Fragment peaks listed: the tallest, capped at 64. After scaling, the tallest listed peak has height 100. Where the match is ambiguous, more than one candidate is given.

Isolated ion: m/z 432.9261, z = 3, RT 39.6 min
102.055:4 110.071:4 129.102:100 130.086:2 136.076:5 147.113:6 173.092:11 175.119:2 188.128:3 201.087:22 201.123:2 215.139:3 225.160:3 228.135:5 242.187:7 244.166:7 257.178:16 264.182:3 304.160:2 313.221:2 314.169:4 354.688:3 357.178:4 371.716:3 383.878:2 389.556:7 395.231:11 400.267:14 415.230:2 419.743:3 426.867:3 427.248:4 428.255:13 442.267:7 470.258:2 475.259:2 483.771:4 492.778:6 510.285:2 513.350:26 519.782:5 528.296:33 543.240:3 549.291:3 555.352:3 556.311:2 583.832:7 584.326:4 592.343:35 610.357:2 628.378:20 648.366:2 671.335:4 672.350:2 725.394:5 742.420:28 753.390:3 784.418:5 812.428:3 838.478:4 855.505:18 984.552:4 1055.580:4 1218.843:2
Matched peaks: 147.11 y1+ +K | 244.17 y2+ +P | 400.27 y3+ +R | 513.35 y4+ +I | 257.18 y4++ | 628.38 y5+ +D | 742.42 y6+ +N | 371.72 y6++ | 855.51 y7+ +L | 428.26 y7++ | 984.55 y8+ +E | 492.78 y8++ | 1055.58 y9+ +A | 528.30 y9++ | 592.34 y10++ +K | 395.23 y10+++ | 242.19 b2+ +LK | 313.22 b3+ +A | 442.27 b4+ +E | 555.35 b5+ +L | 784.42 b7+ +ND | 129.10 y1-H2O+ | 130.09 y1-NH3+ | 725.39 y6-NH3+ | 838.48 y7-NH3+ | 419.74 y7-NH3++ | 483.77 y8-H2O++ | 519.78 y9-NH3++ | 583.83 y10-NH3++ | 225.16 b2-NH3+ | 427.25 p-NH3+++ | 173.09 AE-CO internal | 201.09 AE internal | 228.14 LN internal | 314.17 AEL internal | 357.18 ELN internal | 102.06 Imm-E
Top hit: LKAELNDIRPK - confident, 99%
Modified residues: none; Matched intensity: 86%; Protein match: Dystrophin (DMD, P11532); Position in protein: 1720-1730; Taxon: Homo sapiens; Stretches of unproven order: none

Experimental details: Taxonomy: Homo sapiens. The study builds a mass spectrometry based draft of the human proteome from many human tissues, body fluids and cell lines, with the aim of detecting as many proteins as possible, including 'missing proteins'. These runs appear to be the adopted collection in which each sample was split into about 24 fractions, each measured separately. Proteins were proteolysed with trypsin. Method used for fragmentation: HCD.